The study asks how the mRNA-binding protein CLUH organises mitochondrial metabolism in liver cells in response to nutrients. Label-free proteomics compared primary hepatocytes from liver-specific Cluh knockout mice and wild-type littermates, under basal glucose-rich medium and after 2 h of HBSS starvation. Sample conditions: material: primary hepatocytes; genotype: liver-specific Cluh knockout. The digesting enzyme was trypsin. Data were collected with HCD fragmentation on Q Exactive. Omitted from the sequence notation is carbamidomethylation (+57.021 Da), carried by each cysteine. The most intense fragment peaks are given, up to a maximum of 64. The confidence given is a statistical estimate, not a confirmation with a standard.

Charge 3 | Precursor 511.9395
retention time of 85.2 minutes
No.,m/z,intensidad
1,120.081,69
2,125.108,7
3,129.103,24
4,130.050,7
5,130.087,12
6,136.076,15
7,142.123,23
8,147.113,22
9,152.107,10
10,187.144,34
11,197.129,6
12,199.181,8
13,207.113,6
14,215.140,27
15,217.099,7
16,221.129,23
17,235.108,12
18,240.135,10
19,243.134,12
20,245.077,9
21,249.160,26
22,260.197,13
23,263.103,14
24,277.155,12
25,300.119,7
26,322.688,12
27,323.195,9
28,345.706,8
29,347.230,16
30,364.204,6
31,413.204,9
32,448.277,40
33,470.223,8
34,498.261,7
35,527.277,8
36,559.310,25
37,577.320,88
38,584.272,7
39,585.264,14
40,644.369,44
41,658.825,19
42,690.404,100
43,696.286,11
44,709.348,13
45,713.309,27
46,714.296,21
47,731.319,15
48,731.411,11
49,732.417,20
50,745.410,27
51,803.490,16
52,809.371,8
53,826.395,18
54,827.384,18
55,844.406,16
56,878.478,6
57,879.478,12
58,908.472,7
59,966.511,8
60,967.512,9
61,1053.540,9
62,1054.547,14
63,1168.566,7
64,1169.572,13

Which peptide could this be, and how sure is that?
#1 QKTEDELLETSLK (prob. 99%)

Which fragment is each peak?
{"147.113": "y1 +K", "260.197": "y2 +L", "347.230": "y3 +S", "448.277": "y4 +T", "577.320": "y5 +E", "690.404": "y6 +L", "345.706": "y6++", "803.490": "y7 +L", "731.319": "b6", "844.406": "b7 +L", "129.103": "y1-H2O", "130.087": "y1-NH3", "559.310": "y5-H2O", "240.135": "b2-NH3", "470.223": "b4-NH3", "584.272": "b5-H2O", "713.309": "b6-H2O", "714.296": "b6-NH3", "826.395": "b7-H2O", "827.384": "b7-NH3", "1169.572": "b10-H2O", "215.140": "internal EL-CO", "243.134": "internal EL", "245.077": "internal ED"}